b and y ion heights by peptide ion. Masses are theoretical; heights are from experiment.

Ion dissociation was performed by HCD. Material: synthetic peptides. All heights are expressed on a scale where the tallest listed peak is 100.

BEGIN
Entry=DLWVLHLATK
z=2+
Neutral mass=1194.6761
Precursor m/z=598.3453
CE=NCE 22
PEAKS
• 147.113,7 "y1"
• 229.118,14 "b2"
• 248.160,8 "y2"
• 319.198,7 "y3"
• 391.250,2 "y7++"
• 415.198,38 "b3"
• 432.282,9 "y4"
• 484.290,100 "y8++"
• 514.266,22 "b4"
• 540.832,17 "y9++"
• 569.341,29 "y5"
• 627.350,7 "b5"
• 682.425,48 "y6"
• 764.409,6 "b6"
• 781.493,44 "y7"
• 877.493,6 "b7"
• 948.530,6 "b8"
• 967.572,21 "y8"
• 1049.578,5 "b9"
END

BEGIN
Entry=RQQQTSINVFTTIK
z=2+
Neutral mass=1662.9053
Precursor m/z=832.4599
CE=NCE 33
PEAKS
• 147.113,47 "y1"
• 260.197,27 "y2"
• 361.245,27 "y3"
• 413.226,20 "b3"
• 462.292,33 "y4"
• 478.749,53 "b8++"
• 528.283,80 "b9++"
• 609.361,27 "y5"
• 642.332,20 "b5"
• 729.364,20 "b6"
• 842.448,47 "b7"
• 956.491,93 "b8"
• 1055.559,100 "b9"
• 1202.628,47 "b10"
• 1404.723,47 "b12"
• 1517.807,20 "b13"
END

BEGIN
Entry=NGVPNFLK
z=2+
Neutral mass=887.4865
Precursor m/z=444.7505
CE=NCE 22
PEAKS
• 147.113,1 "y1"
• 172.072,19 "b2"
• 271.140,43 "b3"
• 309.684,12 "y5++"
• 359.218,1 "y6++"
• 618.361,100 "y5"
• 717.429,3 "y6"
• 774.451,4 "y7"
END